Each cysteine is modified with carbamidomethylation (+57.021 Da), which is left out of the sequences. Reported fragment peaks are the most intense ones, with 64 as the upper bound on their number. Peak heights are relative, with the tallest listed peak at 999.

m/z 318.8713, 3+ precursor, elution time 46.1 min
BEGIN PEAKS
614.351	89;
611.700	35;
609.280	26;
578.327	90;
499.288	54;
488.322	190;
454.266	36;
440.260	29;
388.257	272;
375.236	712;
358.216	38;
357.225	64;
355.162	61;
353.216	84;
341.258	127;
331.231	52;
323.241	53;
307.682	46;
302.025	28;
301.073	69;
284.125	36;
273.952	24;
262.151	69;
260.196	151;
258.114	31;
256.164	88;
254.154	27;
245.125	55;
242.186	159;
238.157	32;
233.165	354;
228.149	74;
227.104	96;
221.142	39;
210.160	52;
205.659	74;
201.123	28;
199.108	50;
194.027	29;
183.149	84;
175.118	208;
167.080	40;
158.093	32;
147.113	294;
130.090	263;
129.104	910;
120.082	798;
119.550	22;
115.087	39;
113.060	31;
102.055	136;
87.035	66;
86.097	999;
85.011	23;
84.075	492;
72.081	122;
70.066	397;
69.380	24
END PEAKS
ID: LKVPEGALK
Match probability: 0.99
PTMs: none
Molecular formula: C44H79N11O12
Calculated monoisotopic mass: 953.5910 Da
Share of listed intensity explained: 46%
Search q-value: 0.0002
Residues whose order the peaks leave open: L1-K2, P4-E5
Fragment assignments:
147.113 y1
260.196 y2
331.231 y3
388.257 y4
614.351 y6
307.682 y6^2
242.186 b2
341.258 b3
129.104 y1-H2O
499.288 y5-H2O
323.241 b3-H2O
284.125 internal PEG
355.162 internal PEGA
454.266 internal KVPE
70.066 imm P
72.081 imm V
86.097 imm L/I
102.055 imm E

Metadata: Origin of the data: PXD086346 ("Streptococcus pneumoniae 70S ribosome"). Material from Streptococcus pneumoniae TIGR4 was analysed. Experimental condition: strain: TIGR4; material: purified 70S ribosome; extract: in-gel trypsin digest, three gel slices. Protein cleavage by trypsin. Instrument: Q Exactive HF.